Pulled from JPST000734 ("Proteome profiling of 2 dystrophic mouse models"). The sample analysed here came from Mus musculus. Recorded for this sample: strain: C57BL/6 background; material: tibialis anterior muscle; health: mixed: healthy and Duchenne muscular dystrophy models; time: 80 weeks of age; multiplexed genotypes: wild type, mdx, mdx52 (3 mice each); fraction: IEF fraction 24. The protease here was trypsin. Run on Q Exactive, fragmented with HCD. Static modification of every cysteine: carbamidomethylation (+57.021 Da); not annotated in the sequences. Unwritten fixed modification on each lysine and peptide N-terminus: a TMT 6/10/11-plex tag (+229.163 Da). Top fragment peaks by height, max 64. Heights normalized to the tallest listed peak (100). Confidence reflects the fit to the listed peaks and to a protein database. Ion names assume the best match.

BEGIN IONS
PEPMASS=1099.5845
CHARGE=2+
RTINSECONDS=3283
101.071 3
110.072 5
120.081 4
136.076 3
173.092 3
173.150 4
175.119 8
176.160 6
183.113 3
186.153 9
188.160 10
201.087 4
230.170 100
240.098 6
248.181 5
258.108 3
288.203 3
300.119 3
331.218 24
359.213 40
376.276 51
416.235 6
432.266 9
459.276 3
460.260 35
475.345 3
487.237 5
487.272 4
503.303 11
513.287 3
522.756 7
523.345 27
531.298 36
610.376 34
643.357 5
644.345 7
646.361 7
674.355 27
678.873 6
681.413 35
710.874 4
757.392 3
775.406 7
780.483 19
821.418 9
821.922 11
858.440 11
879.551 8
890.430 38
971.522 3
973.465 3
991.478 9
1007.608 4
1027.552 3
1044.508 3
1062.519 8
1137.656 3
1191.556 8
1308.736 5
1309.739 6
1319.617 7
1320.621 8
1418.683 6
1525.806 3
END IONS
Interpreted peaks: Imm-Q at 101.071 | Imm-F at 120.081 | TA internal at 173.092 | AE internal at 201.087 | tag ion at 230.170 | EQ-H2O internal at 240.098 | EQ internal at 258.108 | a1 at 331.218 | b1 at 359.213 | y1 at 376.276 | a2 at 432.266 | b2 at 460.260 | a3 at 503.303 | b3-H2O at 513.287 | y2 at 523.345 | b3 at 531.298 | y3 at 610.376 | y10-NH3++ at 646.361 | b4 at 674.355 | y4 at 681.413 | b5-H2O at 757.392 | b5 at 775.406 | y5 at 780.483 | y6 at 879.551 | b6 at 890.430 | b7-H2O at 973.465 | b7 at 991.478 | y7 at 1007.608 | b8-H2O at 1044.508 | b8 at 1062.519 | b9 at 1191.556 | y10 at 1308.736 | y10 isotope at 1309.739 | b10 at 1319.617 | b10 isotope at 1320.621 | b11 at 1418.683
Proposed sequence: ETAE(me)TDTAEQVVASFK [probable]
Modifications: methylation on E4
Formula: C90[13C]8H158N20[15N]2O34
Calculated mass: 2197.1520 Da
Cleavages seen: 15 of 15
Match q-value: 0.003
Protein match: Alpha-actinin-3 (Actn3, O88990)
Taxon: Mus musculus
Measured neutral mass: 2197.154 Da
Order not fixed by the main ion series: none